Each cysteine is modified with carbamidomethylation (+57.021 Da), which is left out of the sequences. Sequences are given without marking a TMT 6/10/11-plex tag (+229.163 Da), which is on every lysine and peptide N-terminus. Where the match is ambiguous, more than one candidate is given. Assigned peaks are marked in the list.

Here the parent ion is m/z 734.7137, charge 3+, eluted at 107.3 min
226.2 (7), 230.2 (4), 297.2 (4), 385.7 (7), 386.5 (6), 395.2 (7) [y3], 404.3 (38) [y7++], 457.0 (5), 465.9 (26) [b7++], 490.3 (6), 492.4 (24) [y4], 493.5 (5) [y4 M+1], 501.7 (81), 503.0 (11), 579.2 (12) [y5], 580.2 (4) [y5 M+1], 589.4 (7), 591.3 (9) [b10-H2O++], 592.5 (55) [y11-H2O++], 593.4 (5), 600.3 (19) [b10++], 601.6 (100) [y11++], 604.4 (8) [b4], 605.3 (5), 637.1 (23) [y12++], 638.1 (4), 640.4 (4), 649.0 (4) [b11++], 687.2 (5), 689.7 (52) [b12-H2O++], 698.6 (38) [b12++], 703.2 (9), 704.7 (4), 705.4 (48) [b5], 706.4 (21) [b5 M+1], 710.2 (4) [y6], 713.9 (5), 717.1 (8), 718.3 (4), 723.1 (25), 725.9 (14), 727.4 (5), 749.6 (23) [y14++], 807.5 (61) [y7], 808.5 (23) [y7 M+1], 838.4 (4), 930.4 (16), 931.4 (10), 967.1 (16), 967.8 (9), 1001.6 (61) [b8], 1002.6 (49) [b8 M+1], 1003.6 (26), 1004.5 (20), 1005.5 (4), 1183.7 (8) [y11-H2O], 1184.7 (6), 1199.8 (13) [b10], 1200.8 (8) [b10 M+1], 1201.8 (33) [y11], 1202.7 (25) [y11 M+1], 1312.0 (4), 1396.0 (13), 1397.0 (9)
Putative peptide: SVGMTPQAPTPVPMSPYGR
How sure: secure, 99%
Close rivals: none
Molecular formula: C94[13C]4H157N24[15N]O28S2
Theoretical neutral mass: 2201.1176 Da
Matched intensity: 68%
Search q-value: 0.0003
Observed mass: 2201.119 Da
Stretches of unproven order: S1-M4, P6-Q7, P9-T10, Y17-R19

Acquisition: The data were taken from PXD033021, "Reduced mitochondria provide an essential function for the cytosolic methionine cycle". Material from Paratrimastix pyriformis was analysed. Conditions of this sample: material: cells; tmt channels: differential centrifugation subcellular fractions (LOPIT). For digestion, trypsin was used. Instrument and fragmentation method: Orbitrap Fusion, CID. Fragment m/z values are accurate only to about 0.5.